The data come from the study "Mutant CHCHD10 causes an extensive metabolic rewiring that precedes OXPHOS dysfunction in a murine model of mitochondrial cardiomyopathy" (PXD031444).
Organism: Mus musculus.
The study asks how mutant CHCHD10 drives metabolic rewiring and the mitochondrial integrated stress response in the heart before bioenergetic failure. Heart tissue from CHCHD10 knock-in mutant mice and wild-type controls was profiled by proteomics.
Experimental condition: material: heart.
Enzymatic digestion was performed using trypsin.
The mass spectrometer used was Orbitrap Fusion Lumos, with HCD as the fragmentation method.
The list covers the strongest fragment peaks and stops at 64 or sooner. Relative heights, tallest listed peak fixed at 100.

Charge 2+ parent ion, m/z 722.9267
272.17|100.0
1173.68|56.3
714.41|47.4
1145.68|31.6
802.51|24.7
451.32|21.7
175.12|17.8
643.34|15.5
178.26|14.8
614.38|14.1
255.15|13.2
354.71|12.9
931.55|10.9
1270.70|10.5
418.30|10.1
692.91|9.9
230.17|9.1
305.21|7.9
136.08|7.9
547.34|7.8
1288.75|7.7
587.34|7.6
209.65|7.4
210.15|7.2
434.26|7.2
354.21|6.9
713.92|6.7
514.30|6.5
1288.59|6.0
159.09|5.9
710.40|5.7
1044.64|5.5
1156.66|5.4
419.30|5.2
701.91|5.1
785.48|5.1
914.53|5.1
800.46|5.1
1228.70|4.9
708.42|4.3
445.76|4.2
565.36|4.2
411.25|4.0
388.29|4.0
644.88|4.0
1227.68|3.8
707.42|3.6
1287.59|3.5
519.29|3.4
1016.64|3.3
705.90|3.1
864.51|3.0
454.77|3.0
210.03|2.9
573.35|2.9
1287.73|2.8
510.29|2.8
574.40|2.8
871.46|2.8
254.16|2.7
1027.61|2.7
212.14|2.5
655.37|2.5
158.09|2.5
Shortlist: {"(+304.21)-IRIDELEPR": 0.99}
Modified residues: a TMTpro tag on the N-terminus
Elemental formula: C57[13C]7H110N16[15N]2O19
Theoretical neutral mass: 1443.8370 Da
Bonds covered: 7 of 8
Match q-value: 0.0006
Species: Mus musculus
Stretches of unproven order: I3-D4
Labelled peaks: y1-NH3 158.09, y1 175.12, y2-H2O 254.16, y2-NH3 255.15, y2 272.17, whole tag 305.21, b1 418.30, y4 514.30, b2 574.40, b7²⁺ 587.34, y5 643.34, parent-H2O²⁺ 713.92, parent-NH3²⁺ 714.41, b4-NH3 785.48, b4 802.51, y7 871.46, b5-NH3 914.53, b5 931.55, a6 1016.64, b6-NH3 1027.61, b6 1044.64, a7 1145.68, b7-NH3 1156.66, b7 1173.68